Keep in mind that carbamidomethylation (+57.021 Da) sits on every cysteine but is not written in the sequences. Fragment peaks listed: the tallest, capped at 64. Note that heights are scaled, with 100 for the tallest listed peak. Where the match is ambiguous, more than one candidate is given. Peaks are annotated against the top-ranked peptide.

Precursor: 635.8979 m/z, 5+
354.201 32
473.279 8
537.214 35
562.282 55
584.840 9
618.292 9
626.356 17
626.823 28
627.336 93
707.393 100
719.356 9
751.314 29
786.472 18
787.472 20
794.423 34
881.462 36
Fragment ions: 707.39 y6; 562.28 y11 2+; 881.46 y8; 537.21 b7; 794.42 y7; 354.20 y6 2+; 751.31 b9; 719.36 y14 2+; 618.29 b18 3+; 473.28 y4
Ranking: {"GHNGGGGVDFFKPHETTNAEGNASSPHNLAR": "good, 90%"}
Chemical formula: C134H199N45O46
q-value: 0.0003
Protein match: Outer-membrane porin D (oprQ, Q88R66)

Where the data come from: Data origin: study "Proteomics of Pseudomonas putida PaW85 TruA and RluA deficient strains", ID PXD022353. Sample from Pseudomonas putida KT2440. The digestion used trypsin. Which instrument? LTQ Orbitrap XL.